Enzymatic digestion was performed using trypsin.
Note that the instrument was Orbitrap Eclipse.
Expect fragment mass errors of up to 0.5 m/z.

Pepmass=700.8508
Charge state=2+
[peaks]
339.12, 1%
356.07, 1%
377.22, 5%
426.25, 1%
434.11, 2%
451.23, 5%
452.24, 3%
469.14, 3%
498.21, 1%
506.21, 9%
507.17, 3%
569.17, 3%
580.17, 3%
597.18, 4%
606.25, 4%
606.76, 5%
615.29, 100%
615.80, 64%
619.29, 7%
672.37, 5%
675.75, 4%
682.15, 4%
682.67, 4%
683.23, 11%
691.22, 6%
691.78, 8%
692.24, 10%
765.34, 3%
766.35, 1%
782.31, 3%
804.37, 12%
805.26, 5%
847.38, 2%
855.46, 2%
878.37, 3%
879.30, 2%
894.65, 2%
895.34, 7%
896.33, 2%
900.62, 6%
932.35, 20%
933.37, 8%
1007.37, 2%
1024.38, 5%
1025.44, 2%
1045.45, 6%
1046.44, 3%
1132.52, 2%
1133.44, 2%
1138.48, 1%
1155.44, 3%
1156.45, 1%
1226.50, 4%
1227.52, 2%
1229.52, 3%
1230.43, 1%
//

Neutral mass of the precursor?
With 1.00728 as the proton mass, (m/z − 1.00728) × 2 = 1399.687 Da.

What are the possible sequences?
GNPSLQNALEMAR (prob. 99%)

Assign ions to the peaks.
356.07 b4
377.22 y3
451.23 b5-H2O
469.14 b5
506.21 y4
507.17 y4 13C
580.17 b6-NH3
597.18 b6
615.29 y11^2
619.29 y5
683.23 a7
691.78 precursor-H2O^2
765.34 b8-NH3
766.35 b8-NH3 13C
782.31 b8
804.37 y7
805.26 y7 13C
878.37 b9-NH3
879.30 b9-NH3 13C
895.34 b9
896.33 b9 13C
932.35 y8
933.37 y8 13C
1007.37 b10-NH3
1024.38 b10
1025.44 b10 13C
1045.45 y9
1046.44 y9 13C
1132.52 y10
1133.44 y10 13C
1138.48 b11-NH3
1155.44 b11
1156.45 b11 13C
1226.50 b12
1227.52 b12 13C
1229.52 y11
1230.43 y11 13C

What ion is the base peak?
You are looking at y11^2 at m/z 615.29, which corresponds to the last 11 residues (PSLQNALEMAR), charge 2+.

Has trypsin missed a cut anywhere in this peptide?
No.